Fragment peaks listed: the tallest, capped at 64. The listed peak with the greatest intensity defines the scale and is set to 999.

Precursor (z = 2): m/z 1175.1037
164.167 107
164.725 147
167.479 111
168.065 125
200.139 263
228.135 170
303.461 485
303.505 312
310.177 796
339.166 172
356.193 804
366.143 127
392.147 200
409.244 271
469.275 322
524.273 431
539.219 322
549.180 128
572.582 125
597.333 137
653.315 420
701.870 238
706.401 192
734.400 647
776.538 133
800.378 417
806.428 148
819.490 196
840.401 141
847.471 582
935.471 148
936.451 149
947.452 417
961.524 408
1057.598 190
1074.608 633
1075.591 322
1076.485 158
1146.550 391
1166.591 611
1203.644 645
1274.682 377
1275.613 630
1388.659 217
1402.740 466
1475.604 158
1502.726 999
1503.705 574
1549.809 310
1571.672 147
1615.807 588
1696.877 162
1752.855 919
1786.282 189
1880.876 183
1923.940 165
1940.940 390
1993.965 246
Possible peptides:
- NLQLQHLNIEAQFFEDVYK [99%]
Formula: C108H161N27O32
Calculated monoisotopic mass: 2348.1801 Da
Precursor error: +5.4 ppm
Explained intensity: 76%
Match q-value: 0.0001
Protein match: Nucleosome assembly protein NAP-1 (Nap1, Q24150)
Location: 62-80
Measured neutral mass: 2348.193 Da
Peak assignments:
164.167 107 ?
164.725 147 ?
167.479 111 ?
168.065 125 ?
200.139 263 a2
228.135 170 b2
303.461 485 ?
303.505 312 ?
310.177 796 y2
339.166 172 b3-NH3
356.193 804 b3
366.143 127 ?
392.147 200 internal-FED
409.244 271 y3
469.275 322 b4
524.273 431 y4
539.219 322 ?
549.180 128 ?
572.582 125 ?
597.333 137 b5
653.315 420 y5
701.870 238 b12++
706.401 192 a6
734.400 647 b6
776.538 133 ?
800.378 417 y6
806.428 148 ?
819.490 196 ?
840.401 141 ?
847.471 582 b7
935.471 148 ?
936.451 149 ?
947.452 417 y7
961.524 408 b8
1057.598 190 b9-NH3
1074.608 633 b9
1075.591 322 ?
1076.485 158 ?
1146.550 391 y9
1166.591 611 p-NH3++
1203.644 645 b10
1274.682 377 b11
1275.613 630 y10
1388.659 217 y11
1402.740 466 b12
1475.604 158 ?
1502.726 999 y12
1503.705 574 ?
1549.809 310 b13
1571.672 147 ?
1615.807 588 y13
1696.877 162 b14
1752.855 919 y14
1786.282 189 ?
1880.876 183 ?
1923.940 165 b16-NH3
1940.940 390 b16
1993.965 246 y16

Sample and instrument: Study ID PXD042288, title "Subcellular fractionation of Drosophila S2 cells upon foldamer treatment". The sample was prepared from Drosophila melanogaster. Sample conditions: material: cultured cells; medium: Schneider's Drosophila medium; time: 48 h. Proteolysis: trypsin. Fragmentation by HCD; spectra measured on Q Exactive HF.